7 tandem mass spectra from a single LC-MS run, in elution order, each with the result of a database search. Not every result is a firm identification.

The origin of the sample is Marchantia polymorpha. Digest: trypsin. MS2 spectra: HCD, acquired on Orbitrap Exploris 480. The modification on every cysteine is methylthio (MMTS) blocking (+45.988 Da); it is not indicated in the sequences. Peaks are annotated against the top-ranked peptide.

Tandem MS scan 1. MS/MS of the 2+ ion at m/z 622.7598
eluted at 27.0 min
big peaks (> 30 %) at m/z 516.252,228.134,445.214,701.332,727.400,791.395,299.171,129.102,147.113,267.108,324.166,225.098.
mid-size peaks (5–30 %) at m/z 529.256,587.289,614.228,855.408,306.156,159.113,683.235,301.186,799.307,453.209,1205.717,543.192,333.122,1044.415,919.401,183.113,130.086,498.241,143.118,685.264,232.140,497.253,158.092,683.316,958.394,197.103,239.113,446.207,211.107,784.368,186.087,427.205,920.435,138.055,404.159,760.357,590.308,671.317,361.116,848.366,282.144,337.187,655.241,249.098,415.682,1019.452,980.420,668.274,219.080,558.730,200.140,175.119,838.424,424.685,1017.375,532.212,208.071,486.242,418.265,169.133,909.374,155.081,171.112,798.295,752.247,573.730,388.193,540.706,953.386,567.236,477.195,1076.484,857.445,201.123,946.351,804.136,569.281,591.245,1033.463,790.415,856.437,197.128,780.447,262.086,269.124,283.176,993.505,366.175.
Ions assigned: {"175.119": "y1+", "232.140": "y2+", "543.192": "y5+", "614.228": "y6+", "685.264": "y7+", "799.307": "y8+", "946.351": "y9+", "1017.375": "y10+", "228.134": "b2+", "299.171": "b3+", "446.207": "b4+", "158.092": "y1-NH3+", "388.193": "y4-H3PO4+", "445.214": "y5-H3PO4+", "516.252": "y6-H3PO4+", "587.289": "y7-H3PO4+", "701.332": "y8-H3PO4+", "848.366": "y9-H3PO4+", "424.685": "y9-H3PO4++", "919.401": "y10-H3PO4+", "953.386": "y10-CH4SO+", "211.107": "b2-NH3+", "282.144": "b3-NH3+", "200.140": "a2+", "333.122": "int(NAM(ox))", "404.159": "int(AM(ox)NA)"}
Candidate: LNAM(ox)NAAGSS(ph)GR
How sure: moderate, 70%
Alternative assignments: LNAM(ox)NAAGS(ph)SGR (very weak, 30%)

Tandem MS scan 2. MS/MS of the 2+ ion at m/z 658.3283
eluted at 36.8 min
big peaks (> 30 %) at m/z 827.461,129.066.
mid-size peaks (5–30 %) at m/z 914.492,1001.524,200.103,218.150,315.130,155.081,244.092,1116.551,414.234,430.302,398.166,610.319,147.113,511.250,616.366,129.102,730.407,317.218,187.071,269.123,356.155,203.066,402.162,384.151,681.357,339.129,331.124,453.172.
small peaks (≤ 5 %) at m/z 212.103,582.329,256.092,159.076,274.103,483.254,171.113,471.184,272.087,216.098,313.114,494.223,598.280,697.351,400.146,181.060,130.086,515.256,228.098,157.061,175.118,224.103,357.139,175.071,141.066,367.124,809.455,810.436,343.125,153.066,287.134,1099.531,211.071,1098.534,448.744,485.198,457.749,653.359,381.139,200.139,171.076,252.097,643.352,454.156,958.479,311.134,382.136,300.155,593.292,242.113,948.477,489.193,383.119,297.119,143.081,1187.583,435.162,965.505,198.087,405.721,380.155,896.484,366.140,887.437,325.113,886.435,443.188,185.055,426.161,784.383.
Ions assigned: {"147.113": "y1+", "218.150": "y2+", "317.218": "y3+", "430.302": "y4+", "616.366": "y6+", "730.407": "y7+", "827.461": "y8+", "414.234": "y8++", "914.492": "y9+", "457.749": "y9++", "1001.524": "y10+", "1116.551": "y11+", "1187.583": "y12+", "129.066": "b2+", "200.103": "b3+", "315.130": "b4+", "402.162": "b5+", "489.193": "b6+", "129.102": "y1-H2O+", "130.086": "y1-NH3+", "200.139": "y2-H2O+", "809.455": "y8-H2O+", "810.436": "y8-NH3+", "405.721": "y8-NH3++", "896.484": "y9-H2O+", "448.744": "y9-H2O++", "1098.534": "y11-H2O+", "1099.531": "y11-NH3+", "297.119": "b4-H2O+", "384.151": "b5-H2O+", "471.184": "b6-H2O+", "287.134": "a4+", "157.061": "int(SS-H2O)", "159.076": "int(AD-CO)", "171.113": "int(VA)", "175.071": "int(SS)", "185.055": "int(DS-H2O)", "187.071": "int(AD)", "203.066": "int(DS)", "212.103": "int(PN)", "244.092": "int(GAD)", "256.092": "int(ADS-H2O)", "269.123": "int(PNG)", "274.103": "int(ADS)", "300.155": "int(GEL)", "331.124": "int(GADS)", "356.155": "int(SPNG)", "398.166": "int(PNGE)", "511.250": "int(PNGEL)", "610.319": "int(PNGELV)"}
Candidate: AGADSSPNGELVAK
How sure: very strong, 99%

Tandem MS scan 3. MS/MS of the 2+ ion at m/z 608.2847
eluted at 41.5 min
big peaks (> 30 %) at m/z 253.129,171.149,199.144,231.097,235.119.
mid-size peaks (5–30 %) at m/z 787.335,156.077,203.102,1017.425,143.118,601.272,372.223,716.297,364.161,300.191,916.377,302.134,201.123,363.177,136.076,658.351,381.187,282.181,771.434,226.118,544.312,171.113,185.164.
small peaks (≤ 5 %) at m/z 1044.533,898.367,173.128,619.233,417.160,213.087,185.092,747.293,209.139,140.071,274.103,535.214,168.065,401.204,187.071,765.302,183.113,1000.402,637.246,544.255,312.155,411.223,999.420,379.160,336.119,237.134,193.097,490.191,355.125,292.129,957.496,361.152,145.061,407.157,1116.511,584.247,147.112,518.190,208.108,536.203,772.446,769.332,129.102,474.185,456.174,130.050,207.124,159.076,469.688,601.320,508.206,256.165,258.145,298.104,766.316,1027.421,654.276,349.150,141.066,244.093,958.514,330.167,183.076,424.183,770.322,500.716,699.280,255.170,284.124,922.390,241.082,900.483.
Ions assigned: {"156.077": "y1+", "253.129": "y2+", "381.187": "y3+", "544.255": "y4+", "601.272": "y5+", "716.297": "y6+", "787.335": "y7+", "916.377": "y8+", "1017.425": "y9+", "199.144": "b2+", "300.191": "b3+", "235.119": "y2-H2O+", "363.177": "y3-H2O+", "364.161": "y3-NH3+", "584.247": "y5-NH3+", "769.332": "y7-H2O+", "898.367": "y8-H2O+", "999.420": "y9-H2O+", "1000.402": "y9-NH3+", "282.181": "b3-H2O+", "411.223": "b4-H2O+", "171.149": "a2+", "159.076": "int(AD-CO)", "173.128": "int(VT-CO)", "183.113": "int(VT-H2O)", "187.071": "int(AD)", "201.123": "int(VT)", "203.102": "int(TE-CO)", "213.087": "int(TE-H2O)", "226.118": "int(QP)", "231.097": "int(TE)", "244.093": "int(ADG)", "284.124": "int(TEA-H2O)", "292.129": "int(YQ)", "302.134": "int(TEA)", "312.155": "int(VTE-H2O)", "330.167": "int(VTE)", "336.119": "int(DGY)", "349.150": "int(GYQ)", "401.204": "int(VTEA)", "407.157": "int(ADGY)", "417.160": "int(TEAD)", "136.076": "Imm-Y"}
Candidate: VVTEADGYQPH
How sure: very strong, 99%

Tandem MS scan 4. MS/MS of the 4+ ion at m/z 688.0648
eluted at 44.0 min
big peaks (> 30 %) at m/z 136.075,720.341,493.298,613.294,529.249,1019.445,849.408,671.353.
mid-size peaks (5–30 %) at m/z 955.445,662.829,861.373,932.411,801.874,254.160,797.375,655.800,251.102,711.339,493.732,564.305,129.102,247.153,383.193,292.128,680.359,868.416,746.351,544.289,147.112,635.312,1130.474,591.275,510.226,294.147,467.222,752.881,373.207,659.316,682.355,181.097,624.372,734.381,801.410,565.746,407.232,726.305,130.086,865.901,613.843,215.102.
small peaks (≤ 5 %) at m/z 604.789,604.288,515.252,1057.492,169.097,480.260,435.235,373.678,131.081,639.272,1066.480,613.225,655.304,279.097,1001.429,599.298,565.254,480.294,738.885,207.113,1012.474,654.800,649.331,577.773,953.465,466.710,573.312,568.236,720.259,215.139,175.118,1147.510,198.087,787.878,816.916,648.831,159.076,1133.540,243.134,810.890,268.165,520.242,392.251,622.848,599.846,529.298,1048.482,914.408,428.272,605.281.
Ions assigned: {"147.112": "y1+", "294.147": "y2+", "407.232": "y3+", "544.289": "y4+", "659.316": "y5+", "746.351": "y6+", "373.678": "y6++", "861.373": "y7+", "932.411": "y8+", "466.710": "y8++", "1019.445": "y9+", "510.226": "y9++", "1147.510": "y10+", "254.160": "b2+", "591.275": "b4+", "493.732": "b8++", "1057.492": "b9+", "529.249": "b9++", "577.773": "b10++", "613.294": "b11++", "662.829": "b12++", "720.341": "b13++", "801.874": "b14++", "865.901": "b15++", "129.102": "y1-H2O+", "130.086": "y1-NH3+", "480.294": "y4-CH4SO+", "682.355": "y6-CH4SO+", "797.375": "y7-CH4SO+", "868.416": "y8-CH4SO+", "914.408": "y8-H2O+", "955.445": "y9-CH4SO+", "1001.429": "y9-H2O+", "1130.474": "y10-NH3+", "565.254": "y10-H2O++", "565.746": "y10-NH3++", "392.251": "b3-H2O+", "493.298": "b4-H3PO4+", "247.153": "b4-H3PO4++", "480.260": "b9-H3PO4++", "520.242": "b9-H2O++", "564.305": "b11-H3PO4++", "604.288": "b11-H2O++", "613.843": "b12-H3PO4++", "671.353": "b13-H3PO4++", "711.339": "b13-H2O++", "752.881": "b14-H3PO4++", "816.916": "b15-H3PO4++", "953.465": "b18-H3PO4++", "131.081": "int(SA-CO)", "159.076": "int(SA)", "169.097": "int(AP)", "215.102": "int(VD)", "251.102": "int(DY-CO)", "268.165": "int(PAV)", "279.097": "int(DY)", "292.128": "int(YQ)", "383.193": "int(PAVD)", "467.222": "int(PPSNA)", "136.075": "Imm-Y", "604.789": "b11-H2O++ isotope"}
Candidate: RPRT(ph)PPSNAPAVDYQSADSDHLM(ox)K
How sure: strong, 95%

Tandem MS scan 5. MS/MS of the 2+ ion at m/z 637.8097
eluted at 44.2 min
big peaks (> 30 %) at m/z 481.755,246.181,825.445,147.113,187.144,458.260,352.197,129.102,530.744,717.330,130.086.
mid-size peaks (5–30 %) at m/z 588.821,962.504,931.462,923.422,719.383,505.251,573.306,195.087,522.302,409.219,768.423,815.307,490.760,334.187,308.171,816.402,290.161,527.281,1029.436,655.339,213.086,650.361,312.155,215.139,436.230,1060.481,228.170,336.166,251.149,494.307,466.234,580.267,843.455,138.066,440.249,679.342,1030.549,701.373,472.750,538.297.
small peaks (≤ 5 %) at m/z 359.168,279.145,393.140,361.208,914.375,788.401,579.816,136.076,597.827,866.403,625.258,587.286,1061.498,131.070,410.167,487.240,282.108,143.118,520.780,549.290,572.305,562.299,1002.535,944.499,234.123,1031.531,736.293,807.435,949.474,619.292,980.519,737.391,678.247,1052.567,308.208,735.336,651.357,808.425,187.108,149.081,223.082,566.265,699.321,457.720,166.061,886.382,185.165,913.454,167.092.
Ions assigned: {"147.113": "y1+", "246.181": "y2+", "361.208": "y3+", "458.260": "y4+", "625.258": "y5+", "866.403": "y7+", "923.422": "y8+", "1060.481": "y9+", "530.744": "y9++", "587.286": "y10++", "215.139": "b2+", "352.197": "b3+", "409.219": "b4+", "522.302": "b5+", "650.361": "b6+", "1029.436": "b9+", "129.102": "y1-H2O+", "130.086": "y1-NH3+", "228.170": "y2-H2O+", "440.249": "y4-H2O+", "527.281": "y5-H3PO4+", "655.339": "y6-H3PO4+", "736.293": "y6-NH3+", "768.423": "y7-H3PO4+", "825.445": "y8-H3PO4+", "962.504": "y9-H3PO4+", "481.755": "y9-H3PO4++", "538.297": "y10-H3PO4++", "334.187": "b3-H2O+", "719.383": "b7-H3PO4+", "931.462": "b9-H3PO4+", "466.234": "b9-H3PO4++", "187.144": "a2+", "494.307": "a5+", "588.821": "p-H3PO4++", "167.092": "int(HG-CO)", "195.087": "int(HG)", "213.086": "int(PD)", "251.149": "int(LH)", "308.171": "int(LHG)", "312.155": "int(PDV)", "436.230": "int(HGLQ)"}
Candidate: TLHGLQS(ph)PDVK
How sure: very strong, 99%

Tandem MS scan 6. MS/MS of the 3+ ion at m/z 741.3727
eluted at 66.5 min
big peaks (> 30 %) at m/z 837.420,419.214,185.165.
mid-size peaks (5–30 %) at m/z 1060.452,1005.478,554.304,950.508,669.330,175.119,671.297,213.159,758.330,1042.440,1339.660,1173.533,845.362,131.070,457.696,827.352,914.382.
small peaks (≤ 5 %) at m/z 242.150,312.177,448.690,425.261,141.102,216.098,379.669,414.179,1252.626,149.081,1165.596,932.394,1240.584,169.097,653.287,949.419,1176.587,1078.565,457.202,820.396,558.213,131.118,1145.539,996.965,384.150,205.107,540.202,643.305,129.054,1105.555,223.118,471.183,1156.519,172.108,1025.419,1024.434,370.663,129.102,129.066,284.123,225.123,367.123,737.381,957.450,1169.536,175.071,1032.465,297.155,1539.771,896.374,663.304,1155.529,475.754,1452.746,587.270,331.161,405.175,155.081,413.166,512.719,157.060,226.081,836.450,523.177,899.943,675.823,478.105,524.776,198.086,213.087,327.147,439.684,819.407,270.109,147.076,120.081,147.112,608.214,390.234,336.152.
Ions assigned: {"175.119": "y1+", "312.177": "y2+", "425.261": "y3+", "554.304": "y4+", "669.330": "y5+", "837.420": "y7+", "419.214": "y7++", "950.508": "y8+", "475.754": "y8++", "1078.565": "y9+", "1165.596": "y10+", "1252.626": "y11+", "1339.660": "y12+", "1452.746": "y13+", "1539.771": "y14+", "1005.478": "y19++", "213.159": "b2+", "819.407": "y7-H2O+", "820.396": "y7-NH3+", "996.965": "y19-NH3++", "185.165": "a2+", "141.102": "int(PA-CO)", "147.076": "int(SS-CO)", "157.060": "int(SS-H2O)", "169.097": "int(PA)", "175.071": "int(SS)", "198.086": "int(SQ-H2O)", "213.087": "int(PN(deam))", "216.098": "int(SQ)", "242.150": "int(QL)", "270.109": "int(PN(deam)G)", "284.123": "int(PAD)", "384.150": "int(PN(deam)GN)", "413.166": "int(PADE)", "471.183": "int(PN(deam)GNS)", "558.213": "int(PN(deam)GNSS)", "663.304": "int(PADEIH)"}
Candidate: VIPN(deam)GNSSLSSSQLPADEIHR
How sure: moderate, 65%
Alternative assignments: VIPNGN(deam)SSLSSSQLPADEIHR (very weak, 30%)

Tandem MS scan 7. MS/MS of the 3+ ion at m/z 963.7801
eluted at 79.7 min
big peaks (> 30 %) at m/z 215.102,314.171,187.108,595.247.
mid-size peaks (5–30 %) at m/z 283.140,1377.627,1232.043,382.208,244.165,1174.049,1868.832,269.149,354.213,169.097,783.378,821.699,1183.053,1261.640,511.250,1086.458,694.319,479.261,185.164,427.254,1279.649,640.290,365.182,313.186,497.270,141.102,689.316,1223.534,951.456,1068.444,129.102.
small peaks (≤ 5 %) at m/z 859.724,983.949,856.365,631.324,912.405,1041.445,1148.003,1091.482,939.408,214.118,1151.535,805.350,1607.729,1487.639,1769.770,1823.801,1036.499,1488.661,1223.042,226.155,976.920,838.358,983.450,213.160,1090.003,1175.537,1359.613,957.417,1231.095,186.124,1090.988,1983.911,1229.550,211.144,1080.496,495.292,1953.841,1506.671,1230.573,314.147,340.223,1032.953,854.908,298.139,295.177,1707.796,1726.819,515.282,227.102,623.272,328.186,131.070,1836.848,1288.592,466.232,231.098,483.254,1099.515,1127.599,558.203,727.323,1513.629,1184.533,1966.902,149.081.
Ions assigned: {"244.165": "y2+", "595.247": "y5+", "694.319": "y6+", "951.456": "y8+", "1080.496": "y9+", "1151.535": "y10+", "1377.627": "y12+", "689.316": "y12++", "1506.671": "y13+", "1607.729": "y14+", "1823.801": "y16+", "912.405": "y16++", "976.920": "y17++", "1041.445": "y18++", "1090.988": "y19++", "1148.003": "y20++", "1232.043": "y22++", "1288.592": "y23++", "215.102": "b2+", "314.171": "b3+", "427.254": "b4+", "129.102": "y1-H2O+", "226.155": "y2-H2O+", "313.186": "y3-H3PO4+", "497.270": "y5-H3PO4+", "805.350": "y7-H2O+", "1279.649": "y12-H3PO4+", "1359.613": "y12-H2O+", "1488.661": "y13-H2O+", "1983.911": "y18-H3PO4+", "1183.053": "y22-H3PO4++", "1223.042": "y22-H2O++", "1223.534": "y22-NH3++", "1090.003": "b20-NH3++", "1231.095": "b23-H2O++", "187.108": "a2+", "141.102": "int(PA-CO)", "169.097": "int(PA)", "185.164": "int(VL-CO)", "186.124": "int(NV-CO)", "211.144": "int(LP)", "213.160": "int(VL)", "214.118": "int(NV)", "227.102": "int(EP)", "231.098": "int(ET)", "283.140": "int(PAN)", "298.139": "int(PEA)", "382.208": "int(PANV)", "511.250": "int(PANVE)", "640.290": "int(PANVEE)", "1091.482": "y19++ isotope"}
Candidate: DVVLPANVEESETEPEAEKEVPSS(ph)PK
How sure: strong, 95%